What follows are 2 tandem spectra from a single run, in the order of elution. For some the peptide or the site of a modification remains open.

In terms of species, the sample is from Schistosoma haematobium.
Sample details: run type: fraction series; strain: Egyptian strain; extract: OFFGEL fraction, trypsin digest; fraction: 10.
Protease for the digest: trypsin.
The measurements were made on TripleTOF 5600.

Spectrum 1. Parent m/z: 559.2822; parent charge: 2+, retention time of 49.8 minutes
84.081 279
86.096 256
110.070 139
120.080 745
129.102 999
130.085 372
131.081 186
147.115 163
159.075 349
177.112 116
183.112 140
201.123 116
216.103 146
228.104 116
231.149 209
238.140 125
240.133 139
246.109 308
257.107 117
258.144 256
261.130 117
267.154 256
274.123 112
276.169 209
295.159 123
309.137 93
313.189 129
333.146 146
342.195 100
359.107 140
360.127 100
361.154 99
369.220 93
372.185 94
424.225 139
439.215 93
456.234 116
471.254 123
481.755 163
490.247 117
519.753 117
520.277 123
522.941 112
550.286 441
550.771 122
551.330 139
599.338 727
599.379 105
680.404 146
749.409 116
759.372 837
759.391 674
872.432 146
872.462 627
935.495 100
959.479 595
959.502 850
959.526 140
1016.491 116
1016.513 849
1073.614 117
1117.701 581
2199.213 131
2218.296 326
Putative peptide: none found

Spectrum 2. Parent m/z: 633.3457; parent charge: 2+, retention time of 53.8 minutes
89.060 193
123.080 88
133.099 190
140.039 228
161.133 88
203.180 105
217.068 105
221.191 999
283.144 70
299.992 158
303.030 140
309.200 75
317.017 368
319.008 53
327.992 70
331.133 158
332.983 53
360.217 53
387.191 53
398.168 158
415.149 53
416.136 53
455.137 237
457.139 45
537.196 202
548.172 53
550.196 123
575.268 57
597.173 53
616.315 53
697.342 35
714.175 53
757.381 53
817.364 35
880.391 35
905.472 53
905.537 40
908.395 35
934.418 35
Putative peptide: unassigned